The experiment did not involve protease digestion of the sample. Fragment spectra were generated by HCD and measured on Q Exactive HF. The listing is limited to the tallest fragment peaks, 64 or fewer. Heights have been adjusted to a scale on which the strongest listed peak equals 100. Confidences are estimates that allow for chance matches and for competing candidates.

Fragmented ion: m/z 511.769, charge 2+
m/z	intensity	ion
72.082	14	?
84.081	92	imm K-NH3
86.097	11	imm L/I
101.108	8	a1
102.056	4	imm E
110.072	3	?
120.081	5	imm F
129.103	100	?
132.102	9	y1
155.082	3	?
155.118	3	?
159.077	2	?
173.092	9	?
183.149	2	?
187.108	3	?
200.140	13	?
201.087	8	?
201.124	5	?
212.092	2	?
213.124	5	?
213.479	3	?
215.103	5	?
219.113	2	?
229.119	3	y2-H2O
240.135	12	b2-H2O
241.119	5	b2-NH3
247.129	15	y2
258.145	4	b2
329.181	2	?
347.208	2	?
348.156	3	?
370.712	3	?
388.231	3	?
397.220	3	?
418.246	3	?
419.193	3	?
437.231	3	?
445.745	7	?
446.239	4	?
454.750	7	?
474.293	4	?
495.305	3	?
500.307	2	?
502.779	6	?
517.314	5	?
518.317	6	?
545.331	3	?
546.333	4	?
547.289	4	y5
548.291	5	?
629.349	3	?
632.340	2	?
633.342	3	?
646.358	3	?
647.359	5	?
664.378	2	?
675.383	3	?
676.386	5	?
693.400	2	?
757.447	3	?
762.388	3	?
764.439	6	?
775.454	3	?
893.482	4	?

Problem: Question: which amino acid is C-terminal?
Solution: L/I = leucine or isoleucine.

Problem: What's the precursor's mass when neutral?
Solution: Mass (neutral) 1021.523 Da, computed as (m/z − 1.00728) × 2.

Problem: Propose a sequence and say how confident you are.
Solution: KEFARGSDL
Probability correct: 0.99
Apparently also in the isolation window: KEAFAKVDL [z=2] - b3 329.181, y4 474.293, y5 545.331, b6 675.383